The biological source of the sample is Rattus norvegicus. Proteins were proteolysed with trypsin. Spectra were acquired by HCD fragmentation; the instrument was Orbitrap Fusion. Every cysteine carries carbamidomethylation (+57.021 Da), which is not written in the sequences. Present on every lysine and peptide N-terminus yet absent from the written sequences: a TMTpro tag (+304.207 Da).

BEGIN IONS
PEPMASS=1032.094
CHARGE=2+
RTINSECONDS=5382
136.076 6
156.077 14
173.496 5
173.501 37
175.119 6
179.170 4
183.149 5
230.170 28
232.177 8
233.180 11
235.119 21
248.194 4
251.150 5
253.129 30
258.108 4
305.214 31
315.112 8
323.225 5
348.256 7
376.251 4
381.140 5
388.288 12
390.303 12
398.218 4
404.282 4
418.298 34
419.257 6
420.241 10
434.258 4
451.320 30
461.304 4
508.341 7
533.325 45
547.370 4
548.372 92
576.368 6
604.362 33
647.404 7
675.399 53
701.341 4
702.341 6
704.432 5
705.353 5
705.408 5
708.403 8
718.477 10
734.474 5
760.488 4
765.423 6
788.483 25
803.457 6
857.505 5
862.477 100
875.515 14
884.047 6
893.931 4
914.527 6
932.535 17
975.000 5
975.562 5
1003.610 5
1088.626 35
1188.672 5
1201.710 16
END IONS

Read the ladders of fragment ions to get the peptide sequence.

Neutral precursor mass: 2062.173 Da, from m/z 1032.094 at charge 2+.

y series, read from the C-terminus, starting from water plus a proton (19.018):
y1 451.320: +432.302 = K(+304.21)
y2 548.372: +97.052 = P
y3 708.403: +160.031 = C(+57.02)
y4 765.423: +57.020 = G
y5 862.477: +97.054 = P
y6 975.562: +113.085 = L/I
y? 1188.672: +213.110 = a gap (could be G + R, or N + V, in either order)
The gap from the last y ion to the whole peptide (MH+) is 874.51, which corresponds to an open gap

Beginning at a proton (1.007), read the b ions from the N-terminus:
b1 418.298: +417.291 = L/I with the terminal +304.21
b2 533.325: +115.027 = D
b3 604.362: +71.037 = A
b4 675.399: +71.037 = A
b5 788.483: +113.084 = L/I
b6 875.515: +87.032 = S
b7 932.535: +57.020 = G
b? 1088.626: +156.091 = a gap (could be R, or G + V, in either order)
b? 1201.710: +113.084 = L/I

From these steps alone: LDAALSG[gap 156.091]LPGCPK. I and L are not distinguished.

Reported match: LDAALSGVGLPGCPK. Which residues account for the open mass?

156.091: VG, 156.090 by calculation
The peptide's calculated mass is 2062.174 Da.

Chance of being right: 0.99
Ions assigned: 451.32 = y1, 548.37 = y2, 708.40 = y3, 765.42 = y4, 862.48 = y5, 975.56 = y6, 1188.67 = y9, 418.30 = b1, 533.33 = b2, 604.36 = b3, 675.40 = b4, 788.48 = b5, 875.52 = b6, 932.54 = b7, 1088.63 = b9, 1201.71 = b10, 857.51 = b6-H2O, 914.53 = b7-H2O, 390.30 = a1, 576.37 = a3, 647.40 = a4, 760.49 = a5, 258.11 = DAA internal, 315.11 = PGC internal, 305.21 = intact tag